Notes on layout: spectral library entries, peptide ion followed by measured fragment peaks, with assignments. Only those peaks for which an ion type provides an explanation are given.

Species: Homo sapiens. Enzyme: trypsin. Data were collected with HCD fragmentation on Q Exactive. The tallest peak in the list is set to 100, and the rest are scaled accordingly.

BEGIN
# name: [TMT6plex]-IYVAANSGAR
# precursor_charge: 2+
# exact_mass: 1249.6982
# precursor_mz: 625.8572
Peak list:
112.087 6 "imm(R-17)"
136.076 9 "imm(Y)"
158.093 16 "y1-17"
175.119 55 "y1"
229.130 9 "y2-17"
230.170 100 "tag ion"
242.150 5 "int(VAA)"
246.156 17 "y2"
286.151 10 "y3-17"
315.260 31 "a1"
343.255 35 "b1"
373.183 7 "y4-17"
478.324 5 "a2"
487.226 8 "y5-17"
506.319 31 "b2"
575.291 9 "y6"
577.393 6 "a3"
605.387 30 "b3"
616.852 7 "precursor-18^2"
629.302 5 "y7-17"
646.328 22 "y7"
676.424 29 "b4"
745.393 25 "y8"
747.462 21 "b5"
861.504 11 "b6"
908.459 54 "y9"
948.536 5 "b7"
1005.558 8 "b8"
END
Estimated confidence: confident

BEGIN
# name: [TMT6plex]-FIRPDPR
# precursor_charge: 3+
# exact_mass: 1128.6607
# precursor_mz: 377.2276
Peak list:
112.087 8 "imm(R-17)"
120.081 5 "imm(F)"
157.109 3 "y1-18"
158.093 8 "y1-17"
175.119 59 "y1"
213.087 4 "int(PD)"
230.171 17 "tag ion"
254.162 7 "y2-18"
255.146 15 "y2-17"
270.193 1 "int(IR)"
272.172 100 "y2"
323.716 7 "b3^2"
349.244 9 "a1"
369.189 1 "y3-18"
372.243 1 "b4^2"
429.756 16 "b5^2"
462.329 3 "a2"
482.273 3 "int(IRPD)"
490.324 9 "b2"
629.396 12 "b3-17"
END
Estimated confidence: fairly confident

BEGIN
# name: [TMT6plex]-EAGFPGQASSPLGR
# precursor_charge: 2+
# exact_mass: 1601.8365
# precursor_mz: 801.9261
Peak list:
158.093 12 "y1-17"
175.119 40 "y1"
230.171 100 "tag ion"
232.141 9 "y2"
268.166 7 "int(PLG)"
283.140 31 "int(PGQ)"
331.218 49 "a1"
354.177 13 "int(PGQA)"
359.213 66 "b1"
402.256 13 "a2"
425.251 27 "y4-17"
430.250 34 "b2"
442.278 25 "y4"
487.272 76 "b3"
529.310 11 "y5"
606.346 55 "a4"
616.340 12 "y6"
634.341 88 "b4"
687.379 9 "y7"
788.414 9 "b6"
872.458 7 "y9"
916.474 10 "b7"
952.490 8 "y10-17"
953.488 9 "y10-17 13C"
969.511 51 "y10"
1173.605 10 "y12"
1244.634 12 "y13"
END
Estimated confidence: confident

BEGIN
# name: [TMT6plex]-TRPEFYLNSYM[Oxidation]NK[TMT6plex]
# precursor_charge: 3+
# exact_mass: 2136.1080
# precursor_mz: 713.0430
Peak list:
120.081 19 "imm(F)"
136.076 91 "imm(Y)"
230.170 100 "tag ion"
357.212 28 "b4^2"
376.277 65 "y1"
430.745 13 "b5^2"
470.293 16 "b2-17"
490.320 61 "y2"
512.278 40 "b6^2"
512.779 48 "b6^2 13C"
568.819 32 "b7^2"
569.321 32 "b7^2 13C"
573.357 90 "y3-64"
625.841 48 "b8^2"
637.356 11 "y3"
660.352 16 "b9-18^2"
660.853 23 "b9-18^2 13C"
669.358 25 "b9^2"
669.859 39 "b9^2 13C"
696.390 25 "b4-17"
736.421 28 "y4-64"
823.453 26 "y5-64"
843.458 29 "b5-17"
937.496 20 "y6-64"
995.553 19 "a6"
996.555 19 "a6 13C"
1006.522 16 "b6-17"
1023.549 20 "b6"
1250.676 11 "b8"
END
Estimated confidence: confident